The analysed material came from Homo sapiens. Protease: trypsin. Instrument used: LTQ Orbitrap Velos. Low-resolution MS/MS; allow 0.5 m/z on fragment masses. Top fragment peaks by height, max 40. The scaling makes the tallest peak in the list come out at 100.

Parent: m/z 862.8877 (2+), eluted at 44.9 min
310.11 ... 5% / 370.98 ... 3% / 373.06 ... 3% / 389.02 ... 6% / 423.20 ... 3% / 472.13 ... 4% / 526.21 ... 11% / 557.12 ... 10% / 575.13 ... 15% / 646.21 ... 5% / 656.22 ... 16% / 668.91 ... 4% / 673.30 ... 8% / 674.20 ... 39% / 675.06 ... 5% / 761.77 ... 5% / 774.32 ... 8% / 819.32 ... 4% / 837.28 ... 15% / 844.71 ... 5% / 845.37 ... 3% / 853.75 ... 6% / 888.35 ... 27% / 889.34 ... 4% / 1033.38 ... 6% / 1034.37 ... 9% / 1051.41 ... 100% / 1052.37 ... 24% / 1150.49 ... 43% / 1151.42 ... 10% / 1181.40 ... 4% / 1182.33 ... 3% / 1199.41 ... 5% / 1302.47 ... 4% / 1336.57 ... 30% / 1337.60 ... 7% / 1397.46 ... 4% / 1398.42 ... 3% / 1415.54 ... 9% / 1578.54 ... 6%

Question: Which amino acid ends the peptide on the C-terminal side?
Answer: K = lysine.

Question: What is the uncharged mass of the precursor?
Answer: 1723.761 Da, obtained as 2 × (m/z − 1.00728).

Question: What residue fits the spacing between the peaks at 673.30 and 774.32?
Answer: It works out to 101.02, which fits threonine (T) (residue mass 101.05).

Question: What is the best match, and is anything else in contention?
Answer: SDGEWVYNTFCIYK [confident]

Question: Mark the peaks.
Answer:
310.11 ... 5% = y2 / 370.98 ... 3% = b4-H2O / 373.06 ... 3% = ? / 389.02 ... 6% = b4 / 423.20 ... 3% = y3 / 472.13 ... 4% = ? / 526.21 ... 11% = y4 / 557.12 ... 10% = b5-H2O / 575.13 ... 15% = b5 / 646.21 ... 5% = a6 / 656.22 ... 16% = b6-H2O or y5-NH3 / 668.91 ... 4% = y10++ / 673.30 ... 8% = y5 / 674.20 ... 39% = b6 / 675.06 ... 5% = b6 iso1 / 761.77 ... 5% = y12++ / 774.32 ... 8% = y6 / 819.32 ... 4% = ? / 837.28 ... 15% = b7 / 844.71 ... 5% = ? / 845.37 ... 3% = ? / 853.75 ... 6% = precursor-H2O++ / 888.35 ... 27% = y7 / 889.34 ... 4% = y7 iso1 / 1033.38 ... 6% = y8-H2O / 1034.37 ... 9% = b9-H2O or y8-NH3 / 1051.41 ... 100% = y8 / 1052.37 ... 24% = b9 / 1150.49 ... 43% = y9 / 1151.42 ... 10% = y9 iso1 / 1181.40 ... 4% = b10-H2O / 1182.33 ... 3% = ? / 1199.41 ... 5% = b10 / 1302.47 ... 4% = b11 / 1336.57 ... 30% = y10 / 1337.60 ... 7% = y10 iso1 / 1397.46 ... 4% = b12-H2O / 1398.42 ... 3% = ? / 1415.54 ... 9% = b12 / 1578.54 ... 6% = b13

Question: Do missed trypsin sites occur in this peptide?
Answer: No, none.

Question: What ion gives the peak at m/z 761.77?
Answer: It is y12++ at m/z 761.77: the last 12 residues (GEWVYNTFCIYK), charge 2+.

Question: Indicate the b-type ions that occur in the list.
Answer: b4, b5, b6, b7, b9, b10, b11, b12 and b13.